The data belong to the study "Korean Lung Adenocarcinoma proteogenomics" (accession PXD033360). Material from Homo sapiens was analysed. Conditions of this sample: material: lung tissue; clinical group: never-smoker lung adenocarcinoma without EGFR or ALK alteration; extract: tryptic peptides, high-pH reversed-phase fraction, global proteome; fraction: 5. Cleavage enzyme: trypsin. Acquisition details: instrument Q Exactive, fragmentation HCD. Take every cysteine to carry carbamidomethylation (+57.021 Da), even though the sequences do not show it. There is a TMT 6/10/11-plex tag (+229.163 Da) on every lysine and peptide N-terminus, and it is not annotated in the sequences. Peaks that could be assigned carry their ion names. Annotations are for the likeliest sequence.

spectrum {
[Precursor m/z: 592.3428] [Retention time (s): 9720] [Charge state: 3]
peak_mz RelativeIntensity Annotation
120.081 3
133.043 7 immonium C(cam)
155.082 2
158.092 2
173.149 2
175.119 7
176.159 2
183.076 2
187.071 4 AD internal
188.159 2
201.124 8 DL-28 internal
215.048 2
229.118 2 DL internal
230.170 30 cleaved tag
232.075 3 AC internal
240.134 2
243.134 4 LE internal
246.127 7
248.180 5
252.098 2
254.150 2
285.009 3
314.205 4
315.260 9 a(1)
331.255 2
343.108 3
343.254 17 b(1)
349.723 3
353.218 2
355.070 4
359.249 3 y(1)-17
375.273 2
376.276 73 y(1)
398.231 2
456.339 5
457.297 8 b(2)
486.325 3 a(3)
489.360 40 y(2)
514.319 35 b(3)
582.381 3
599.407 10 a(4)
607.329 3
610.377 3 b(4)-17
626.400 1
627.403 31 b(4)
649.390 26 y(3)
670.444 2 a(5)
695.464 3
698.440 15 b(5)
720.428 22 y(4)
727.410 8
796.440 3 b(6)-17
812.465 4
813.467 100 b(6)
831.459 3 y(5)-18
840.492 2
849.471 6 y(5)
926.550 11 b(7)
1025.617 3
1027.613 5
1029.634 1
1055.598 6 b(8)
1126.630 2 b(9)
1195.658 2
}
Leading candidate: LNGLADLEACIK
Estimated probability: 0.99
Other candidates: n/a
Modified residues: only the fixed ones
Calculated mass: 1774.0065 Da
Backbone bonds with an ion: 11 of 11
Protein: Prolyl endopeptidase-like (PREPL, Q4J6C6)
Taxon: Homo sapiens
Stretches of unproven order: none